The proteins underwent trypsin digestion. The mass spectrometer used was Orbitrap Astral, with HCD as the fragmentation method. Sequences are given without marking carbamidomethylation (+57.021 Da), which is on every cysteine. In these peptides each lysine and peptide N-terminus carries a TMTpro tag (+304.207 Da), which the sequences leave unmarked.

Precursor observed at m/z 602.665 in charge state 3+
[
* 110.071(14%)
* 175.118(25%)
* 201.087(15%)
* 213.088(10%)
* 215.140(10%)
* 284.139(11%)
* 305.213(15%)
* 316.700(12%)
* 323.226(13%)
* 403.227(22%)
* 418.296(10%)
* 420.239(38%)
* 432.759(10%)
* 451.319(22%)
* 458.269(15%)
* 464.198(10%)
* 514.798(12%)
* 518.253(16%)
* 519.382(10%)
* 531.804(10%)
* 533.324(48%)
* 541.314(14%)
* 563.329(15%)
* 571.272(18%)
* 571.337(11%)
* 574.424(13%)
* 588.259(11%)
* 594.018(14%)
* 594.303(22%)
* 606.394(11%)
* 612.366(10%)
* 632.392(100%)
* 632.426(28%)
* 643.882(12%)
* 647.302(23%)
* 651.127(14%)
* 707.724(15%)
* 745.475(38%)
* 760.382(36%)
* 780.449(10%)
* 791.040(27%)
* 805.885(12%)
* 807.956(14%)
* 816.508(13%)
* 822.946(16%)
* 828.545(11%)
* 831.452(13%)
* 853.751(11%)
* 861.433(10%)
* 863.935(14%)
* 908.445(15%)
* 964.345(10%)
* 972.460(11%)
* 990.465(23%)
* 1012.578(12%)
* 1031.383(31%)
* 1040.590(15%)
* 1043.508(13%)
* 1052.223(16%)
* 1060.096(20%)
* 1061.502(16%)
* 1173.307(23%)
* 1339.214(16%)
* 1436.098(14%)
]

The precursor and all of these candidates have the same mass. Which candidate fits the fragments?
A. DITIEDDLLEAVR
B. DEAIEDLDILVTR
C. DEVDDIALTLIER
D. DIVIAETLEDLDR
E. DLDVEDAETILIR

Select D (DIVIAETLEDLDR).

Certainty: 99%
Fragment matches: y1 (175.118), tag ion (305.213), y3 (403.227), b1 (420.239), y4 (518.253), b2 (533.324), b3 (632.392), y5 (647.302), b4 (745.475), y6 (760.382), b5 (816.508), y7 (861.433), y8-H2O (972.460), y8 (990.465), y9-H2O (1043.508), y9 (1061.502)